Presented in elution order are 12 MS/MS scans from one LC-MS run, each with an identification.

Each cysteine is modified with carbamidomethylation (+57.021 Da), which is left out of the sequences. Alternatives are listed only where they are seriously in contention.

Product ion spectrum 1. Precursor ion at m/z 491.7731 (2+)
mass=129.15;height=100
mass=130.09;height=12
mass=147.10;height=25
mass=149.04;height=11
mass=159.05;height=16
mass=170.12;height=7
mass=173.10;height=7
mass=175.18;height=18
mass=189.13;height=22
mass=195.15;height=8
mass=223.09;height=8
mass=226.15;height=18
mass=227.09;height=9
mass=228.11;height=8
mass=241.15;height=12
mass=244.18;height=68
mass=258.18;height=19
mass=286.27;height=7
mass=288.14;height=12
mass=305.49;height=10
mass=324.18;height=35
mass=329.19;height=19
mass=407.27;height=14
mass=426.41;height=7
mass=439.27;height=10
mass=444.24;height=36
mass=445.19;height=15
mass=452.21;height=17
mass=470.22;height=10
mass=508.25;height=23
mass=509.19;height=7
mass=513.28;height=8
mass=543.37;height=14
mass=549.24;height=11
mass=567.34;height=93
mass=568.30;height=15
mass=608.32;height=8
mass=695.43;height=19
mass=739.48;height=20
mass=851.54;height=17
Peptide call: MGVKPPEPK (99%)
Theoretical neutral mass: 981.5317 Da; Bond coverage: 7 of 8; Order not fixed by the main ion series: P6-E7
Peak identities: y1-H2O at 129.15 | y1 at 147.10 | b2 at 189.13 | y2-H2O at 226.15 | y2 at 244.18 | b3 at 288.14 | y8^2 at 426.41 | y4 at 470.22 | b5 at 513.28 | y5 at 567.34 | y5 isotope at 568.30 | y6 at 695.43 | b7 at 739.48 | y8 at 851.54

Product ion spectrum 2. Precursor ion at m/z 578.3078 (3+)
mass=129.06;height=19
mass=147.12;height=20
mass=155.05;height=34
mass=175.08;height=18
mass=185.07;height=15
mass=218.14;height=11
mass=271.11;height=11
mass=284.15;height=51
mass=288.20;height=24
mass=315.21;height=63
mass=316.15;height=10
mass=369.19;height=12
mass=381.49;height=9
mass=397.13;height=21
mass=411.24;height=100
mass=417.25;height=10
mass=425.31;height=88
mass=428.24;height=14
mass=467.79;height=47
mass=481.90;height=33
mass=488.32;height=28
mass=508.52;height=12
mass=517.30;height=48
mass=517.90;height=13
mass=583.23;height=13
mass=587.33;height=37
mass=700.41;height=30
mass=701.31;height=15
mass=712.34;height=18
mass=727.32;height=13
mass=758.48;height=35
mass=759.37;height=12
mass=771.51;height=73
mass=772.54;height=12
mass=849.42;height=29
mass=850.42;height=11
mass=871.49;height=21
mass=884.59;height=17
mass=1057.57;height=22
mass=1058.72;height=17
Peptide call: SSHRDEHLALVAELR (99%)
Theoretical neutral mass: 1731.9016 Da; Bond coverage: 9 of 14; Order not fixed by the main ion series: S1-D5, L14-R15
Peak identities: a2 at 147.12 | y1 or b2 at 175.08 | y2-NH3 at 271.11 | a3 at 284.15 | y2 at 288.20 | y3 at 417.25 | b7^2 at 425.31 | b8^2 at 481.90 | y4 at 488.32 | b9^2 at 517.30 | b5 at 583.23 | y5 at 587.33 | y6 at 700.41 | y6 isotope at 701.31 | b6 at 712.34 | y7 at 771.51 | y7 isotope at 772.54 | b7 at 849.42 | b7 isotope at 850.42 | y8 at 884.59

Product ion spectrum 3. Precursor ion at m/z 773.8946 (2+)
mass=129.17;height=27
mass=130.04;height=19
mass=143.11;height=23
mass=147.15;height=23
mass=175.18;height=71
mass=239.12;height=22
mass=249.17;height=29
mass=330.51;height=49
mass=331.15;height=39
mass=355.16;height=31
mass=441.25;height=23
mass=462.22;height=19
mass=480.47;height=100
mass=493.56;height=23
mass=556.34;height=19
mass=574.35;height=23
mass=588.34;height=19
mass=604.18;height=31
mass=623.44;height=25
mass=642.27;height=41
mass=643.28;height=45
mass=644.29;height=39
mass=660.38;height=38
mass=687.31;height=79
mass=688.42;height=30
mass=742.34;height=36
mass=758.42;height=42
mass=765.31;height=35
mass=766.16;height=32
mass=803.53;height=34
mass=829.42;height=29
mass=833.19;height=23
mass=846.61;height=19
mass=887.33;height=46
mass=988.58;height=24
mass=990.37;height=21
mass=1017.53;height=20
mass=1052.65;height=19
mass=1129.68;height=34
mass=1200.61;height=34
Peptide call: LTGSNDLADLRTDR (90%)
Theoretical neutral mass: 1545.7747 Da; Bond coverage: 4 of 13; Order not fixed by the main ion series: L1-D6, A8-D9, L10-D13
Peak identities: y1 at 175.18 | a4 at 331.15 | y8^2 at 480.47 | b6 at 588.34 | y5 at 660.38 | p-H2O^2 at 765.31 | y7-NH3 at 829.42 | y7 at 846.61 | b9 at 887.33

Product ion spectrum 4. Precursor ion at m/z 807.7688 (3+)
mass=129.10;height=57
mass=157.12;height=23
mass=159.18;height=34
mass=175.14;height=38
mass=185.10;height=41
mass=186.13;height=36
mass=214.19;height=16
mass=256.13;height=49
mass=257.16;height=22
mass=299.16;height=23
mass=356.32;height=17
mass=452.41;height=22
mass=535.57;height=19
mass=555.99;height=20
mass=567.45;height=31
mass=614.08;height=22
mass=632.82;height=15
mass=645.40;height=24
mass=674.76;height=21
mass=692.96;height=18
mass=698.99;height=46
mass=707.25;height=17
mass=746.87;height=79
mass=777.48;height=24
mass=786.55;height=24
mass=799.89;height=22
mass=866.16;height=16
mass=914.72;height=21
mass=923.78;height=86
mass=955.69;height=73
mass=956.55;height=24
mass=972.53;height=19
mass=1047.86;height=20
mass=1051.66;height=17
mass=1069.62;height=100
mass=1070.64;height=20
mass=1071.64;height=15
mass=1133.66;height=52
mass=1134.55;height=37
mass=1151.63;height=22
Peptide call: LAAAGKPTISVAAHPGLSNTELM[Oxidation]R (90%)
Theoretical neutral mass: 2420.2846 Da; Bond coverage: 9 of 23; Order not fixed by the main ion series: L1-A2, G5-K6, P7-I9, S10-V11, P15-M23
Peak identities: a2 or y1-H2O at 157.12 | y1 at 175.14 | b2 at 185.10 | b3 at 256.13 | a4 at 299.16 | y10^2 or b13-H2O^2 at 567.45 | y20^3 at 698.99 | y13^2 at 707.25 | y15^2 at 799.89 | y18^2 at 955.69 | y20^2 at 1047.86 | y10 at 1133.66 | y10 isotope at 1134.55 | b13 at 1151.63

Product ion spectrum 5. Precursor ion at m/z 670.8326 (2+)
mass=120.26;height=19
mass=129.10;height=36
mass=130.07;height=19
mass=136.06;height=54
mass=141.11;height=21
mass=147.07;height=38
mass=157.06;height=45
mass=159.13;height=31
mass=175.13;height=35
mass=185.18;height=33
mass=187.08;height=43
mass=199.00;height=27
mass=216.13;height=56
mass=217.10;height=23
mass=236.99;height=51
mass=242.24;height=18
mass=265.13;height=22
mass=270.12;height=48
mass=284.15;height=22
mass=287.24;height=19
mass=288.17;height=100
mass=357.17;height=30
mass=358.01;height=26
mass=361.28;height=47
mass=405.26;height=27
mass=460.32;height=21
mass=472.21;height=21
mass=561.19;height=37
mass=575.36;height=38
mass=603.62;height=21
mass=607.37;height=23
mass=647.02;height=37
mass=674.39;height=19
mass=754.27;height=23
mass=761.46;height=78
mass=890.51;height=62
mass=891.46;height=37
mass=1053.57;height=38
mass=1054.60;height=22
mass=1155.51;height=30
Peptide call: ADTYESVTVEVK (99%)
Theoretical neutral mass: 1339.6507 Da; Bond coverage: 7 of 11; Order not fixed by the main ion series: A1-D2, T8-V11
Peak identities: y1-H2O at 129.10 | immonium Y at 136.06 | y1 at 147.07 | a2 at 159.13 | b2 at 187.08 | b3-H2O at 270.12 | b3 at 288.17 | y3-H2O at 357.17 | y5 at 575.36 | y6 at 674.39 | y7 at 761.46 | y8 at 890.51 | y8 isotope at 891.46 | y9 at 1053.57 | y9 isotope at 1054.60

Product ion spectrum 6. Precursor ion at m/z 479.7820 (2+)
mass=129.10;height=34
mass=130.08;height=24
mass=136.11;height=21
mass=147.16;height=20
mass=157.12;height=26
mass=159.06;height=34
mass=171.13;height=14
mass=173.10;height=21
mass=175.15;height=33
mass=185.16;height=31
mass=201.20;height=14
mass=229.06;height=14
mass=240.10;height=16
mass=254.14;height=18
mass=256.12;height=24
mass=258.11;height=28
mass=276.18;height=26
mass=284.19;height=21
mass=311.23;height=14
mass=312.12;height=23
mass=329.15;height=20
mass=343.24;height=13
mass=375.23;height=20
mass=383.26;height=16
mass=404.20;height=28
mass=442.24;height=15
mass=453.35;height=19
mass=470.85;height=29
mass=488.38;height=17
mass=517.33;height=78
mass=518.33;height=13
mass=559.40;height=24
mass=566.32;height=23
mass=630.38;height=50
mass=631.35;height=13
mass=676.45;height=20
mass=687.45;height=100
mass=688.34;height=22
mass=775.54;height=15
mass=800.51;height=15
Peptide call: QSLAALVEK (99%)
Theoretical neutral mass: 957.5495 Da; Bond coverage: 6 of 8; Order not fixed by the main ion series: Q1-L3
Peak identities: y1-H2O at 129.10 | y1 at 147.16 | y2-H2O at 258.11 | y2 at 276.18 | b3-H2O at 311.23 | b3-NH3 at 312.12 | b3 at 329.15 | y3 at 375.23 | b4-NH3 at 383.26 | b5-H2O at 453.35 | p-H2O^2 at 470.85 | y4 at 488.38 | y5 at 559.40 | b6-H2O at 566.32 | y6 at 630.38 | y6 isotope at 631.35

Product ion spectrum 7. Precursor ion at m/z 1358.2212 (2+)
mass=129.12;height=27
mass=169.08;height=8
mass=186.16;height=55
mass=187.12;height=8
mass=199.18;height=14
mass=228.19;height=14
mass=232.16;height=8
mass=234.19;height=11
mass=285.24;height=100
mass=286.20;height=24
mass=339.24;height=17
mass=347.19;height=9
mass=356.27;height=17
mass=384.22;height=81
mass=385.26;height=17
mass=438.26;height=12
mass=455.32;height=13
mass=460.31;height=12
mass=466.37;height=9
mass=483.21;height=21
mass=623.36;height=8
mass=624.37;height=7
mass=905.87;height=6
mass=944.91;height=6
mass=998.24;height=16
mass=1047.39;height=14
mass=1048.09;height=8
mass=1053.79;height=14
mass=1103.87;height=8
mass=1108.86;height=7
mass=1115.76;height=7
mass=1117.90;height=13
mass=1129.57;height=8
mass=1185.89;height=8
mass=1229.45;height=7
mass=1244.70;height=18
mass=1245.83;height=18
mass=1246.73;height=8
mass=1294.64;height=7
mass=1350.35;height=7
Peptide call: GQVVVKPGTTTPHTEFEGQVYILSK (90%)
Theoretical neutral mass: 2714.4279 Da; Bond coverage: 8 of 24; Order not fixed by the main ion series: G1-Q2, K6-V20, S24-K25
Peak identities: y1-H2O at 129.12 | b2-NH3 at 169.08 | b2 at 186.16 | y2 at 234.19 | b3 at 285.24 | y3 at 347.19 | a4 at 356.27 | b4 at 384.22 | b4 isotope at 385.26 | a5 at 455.32 | y4 at 460.31 | b5-NH3 at 466.37 | b5 at 483.21 | y5 at 623.36 | y11-H2O at 1294.64

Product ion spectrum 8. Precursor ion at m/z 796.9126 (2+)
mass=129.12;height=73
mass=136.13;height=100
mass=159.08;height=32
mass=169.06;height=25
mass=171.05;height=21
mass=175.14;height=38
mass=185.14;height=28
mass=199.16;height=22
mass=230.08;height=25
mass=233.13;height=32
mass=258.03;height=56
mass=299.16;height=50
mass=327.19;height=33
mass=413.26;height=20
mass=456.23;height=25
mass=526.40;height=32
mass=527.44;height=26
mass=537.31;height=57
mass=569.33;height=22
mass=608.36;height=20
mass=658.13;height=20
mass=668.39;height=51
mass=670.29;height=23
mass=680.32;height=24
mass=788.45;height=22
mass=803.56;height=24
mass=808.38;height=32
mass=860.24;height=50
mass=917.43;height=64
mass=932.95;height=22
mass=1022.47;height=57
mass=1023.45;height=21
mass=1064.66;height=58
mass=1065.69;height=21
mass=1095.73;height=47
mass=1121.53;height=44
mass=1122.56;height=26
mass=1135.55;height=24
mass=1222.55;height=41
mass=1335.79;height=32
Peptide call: WALSAFGTASAANLGR (90%)
Theoretical neutral mass: 1591.8107 Da; Bond coverage: 7 of 15; Order not fixed by the main ion series: W1-A2, T8-G15
Peak identities: y1 at 175.14 | a2 at 230.08 | b2 at 258.03 | y3-H2O at 327.19 | b6-H2O at 658.13 | y14^2 at 668.39 | y7-H2O at 670.29 | y9 at 860.24 | y10 at 917.43 | y11 at 1064.66 | y11 isotope at 1065.69 | y12 at 1135.55 | y13 at 1222.55 | y14 at 1335.79

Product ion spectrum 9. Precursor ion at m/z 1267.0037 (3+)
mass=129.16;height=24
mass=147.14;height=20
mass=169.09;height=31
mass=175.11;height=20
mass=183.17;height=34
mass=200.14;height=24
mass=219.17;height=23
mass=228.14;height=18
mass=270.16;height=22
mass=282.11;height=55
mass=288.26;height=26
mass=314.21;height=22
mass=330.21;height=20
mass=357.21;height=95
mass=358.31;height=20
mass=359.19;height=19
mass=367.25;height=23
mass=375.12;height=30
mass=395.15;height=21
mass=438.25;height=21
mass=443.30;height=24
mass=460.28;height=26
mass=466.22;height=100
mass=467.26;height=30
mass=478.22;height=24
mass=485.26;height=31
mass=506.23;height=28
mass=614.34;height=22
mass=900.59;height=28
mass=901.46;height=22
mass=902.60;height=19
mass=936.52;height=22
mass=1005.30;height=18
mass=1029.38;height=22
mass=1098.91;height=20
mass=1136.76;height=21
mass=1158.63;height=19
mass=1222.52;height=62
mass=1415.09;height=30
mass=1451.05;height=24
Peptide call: FASSLPALLAGGGVDTGIDSVALHHYLTFHSVVPPPR (90%)
Theoretical neutral mass: 3797.9893 Da; Bond coverage: 10 of 36; Order not fixed by the main ion series: F1-A2, S3-L5, P6-L8, G11-D15, T16-D19, S20-L27, T28-V33
Peak identities: y1 at 175.11 | b2 at 219.17 | b3-H2O at 288.26 | b4-H2O at 375.12 | y4 at 466.22 | y4 isotope at 467.26 | a5 at 478.22 | b5 at 506.23 | b9 at 900.59 | y29^3 at 1005.30 | y18^2 at 1029.38 | y32^3 at 1098.91 | y10 at 1136.76 | y22^2 at 1222.52 | y27^2 at 1415.09

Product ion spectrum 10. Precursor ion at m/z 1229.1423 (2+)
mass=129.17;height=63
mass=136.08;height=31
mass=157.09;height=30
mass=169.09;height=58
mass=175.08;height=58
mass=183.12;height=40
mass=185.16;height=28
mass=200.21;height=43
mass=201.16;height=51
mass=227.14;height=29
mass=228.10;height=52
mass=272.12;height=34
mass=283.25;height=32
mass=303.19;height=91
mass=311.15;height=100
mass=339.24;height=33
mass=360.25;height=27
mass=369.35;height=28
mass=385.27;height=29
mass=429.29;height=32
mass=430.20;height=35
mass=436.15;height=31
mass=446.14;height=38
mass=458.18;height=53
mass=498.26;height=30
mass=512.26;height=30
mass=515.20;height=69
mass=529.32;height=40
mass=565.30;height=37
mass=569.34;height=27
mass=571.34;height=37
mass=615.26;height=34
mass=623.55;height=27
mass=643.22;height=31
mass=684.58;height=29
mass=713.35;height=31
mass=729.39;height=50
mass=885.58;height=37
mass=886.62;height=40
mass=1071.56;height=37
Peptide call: AAEPVNFLPGQYVSVGVTLPDGAR (90%)
Theoretical neutral mass: 2456.2700 Da; Bond coverage: 7 of 23; Order not fixed by the main ion series: A1-E3, V5-V13, S14-V15, G16-L19, P20-D21, G22-A23
Peak identities: immonium Y at 136.08 | y1-H2O at 157.09 | y1 at 175.08 | y2-H2O at 228.10 | b3 at 272.12 | y3 at 303.19 | b4 at 369.35 | y5 at 515.20 | b6-NH3 at 565.30 | y7 or b7 at 729.39 | y9 at 885.58 | y11 at 1071.56

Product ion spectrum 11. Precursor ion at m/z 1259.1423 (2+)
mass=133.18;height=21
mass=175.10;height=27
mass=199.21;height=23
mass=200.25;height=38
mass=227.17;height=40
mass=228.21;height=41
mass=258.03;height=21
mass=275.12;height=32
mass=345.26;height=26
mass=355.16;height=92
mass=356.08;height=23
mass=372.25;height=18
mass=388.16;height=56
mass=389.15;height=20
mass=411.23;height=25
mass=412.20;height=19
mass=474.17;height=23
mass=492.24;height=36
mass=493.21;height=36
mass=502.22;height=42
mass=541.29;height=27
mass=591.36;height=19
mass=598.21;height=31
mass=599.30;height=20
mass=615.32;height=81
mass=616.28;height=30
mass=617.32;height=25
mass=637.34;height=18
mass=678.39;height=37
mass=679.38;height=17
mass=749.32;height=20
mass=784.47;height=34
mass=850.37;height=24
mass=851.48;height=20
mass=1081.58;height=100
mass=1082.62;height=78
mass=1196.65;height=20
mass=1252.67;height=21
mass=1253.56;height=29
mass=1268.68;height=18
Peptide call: LLQPEQWGGLQADPTVFYEAVR (90%)
Theoretical neutral mass: 2516.2700 Da; Bond coverage: 9 of 21; Order not fixed by the main ion series: P4-A12, P14-V16, A20-V21
Peak identities: y1 at 175.10 | a2 at 199.21 | b2 at 227.17 | y3 at 345.26 | b3 at 355.16 | b3 isotope at 356.08 | y4 at 474.17 | y5 at 637.34 | y6 at 784.47 | y9 at 1081.58 | y9 isotope at 1082.62 | y10 at 1196.65

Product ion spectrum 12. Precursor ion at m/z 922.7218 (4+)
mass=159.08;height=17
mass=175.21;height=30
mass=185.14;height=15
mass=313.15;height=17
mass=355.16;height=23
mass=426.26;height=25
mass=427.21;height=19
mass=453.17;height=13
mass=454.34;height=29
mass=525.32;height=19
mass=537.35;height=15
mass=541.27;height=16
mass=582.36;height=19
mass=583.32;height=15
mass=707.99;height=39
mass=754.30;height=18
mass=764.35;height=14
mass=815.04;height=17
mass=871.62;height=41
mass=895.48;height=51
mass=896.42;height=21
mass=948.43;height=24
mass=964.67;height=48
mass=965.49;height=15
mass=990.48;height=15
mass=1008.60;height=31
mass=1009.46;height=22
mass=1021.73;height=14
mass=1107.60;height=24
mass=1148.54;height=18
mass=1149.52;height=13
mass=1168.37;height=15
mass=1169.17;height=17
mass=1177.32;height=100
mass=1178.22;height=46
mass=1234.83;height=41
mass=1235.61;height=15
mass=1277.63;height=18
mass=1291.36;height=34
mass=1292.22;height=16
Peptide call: APSVVAGPTDLVIDPTNLWLTIHESIGHATEYDR (98%)
Theoretical neutral mass: 3686.8580 Da; Bond coverage: 19 of 33; Order not fixed by the main ion series: A1-V4, G7-D10, P15-L18, S25-I26, G27-H28, A29-E31, Y32-D33
Peak identities: immonium W at 159.08 | y1 at 175.21 | b4 at 355.16 | a5 at 426.26 | y3 at 453.17 | b5 at 454.34 | b6 at 525.32 | b7 or y4 at 582.36 | y12^2 at 707.99 | y6 at 754.30 | y13^2 at 764.35 | y14^2 at 815.04 | y15^2 at 871.62 | b10 at 895.48 | b10 isotope at 896.42 | y8 at 948.43 | y16^2 at 964.67 | b11-H2O at 990.48 | b11 at 1008.60 | b11 isotope at 1009.46 | b12 at 1107.60 | y10 at 1148.54 | y10 isotope at 1149.52 | y20^2 at 1177.32 | y21^2 at 1234.83 | y11 at 1277.63 | y22^2 at 1291.36

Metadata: Organism: Mycolicibacterium smegmatis. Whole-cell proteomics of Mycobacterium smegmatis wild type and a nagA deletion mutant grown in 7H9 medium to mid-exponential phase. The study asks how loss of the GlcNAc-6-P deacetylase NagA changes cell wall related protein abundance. Sample details: material: whole cells; medium: Middlebrook 7H9; time: mid-exponential phase (OD600 0.8); genotype: nagA deletion mutant. Enzymatic digestion was performed using trypsin. Spectra from Orbitrap Fusion. Low-resolution MS/MS; allow 0.5 m/z on fragment masses.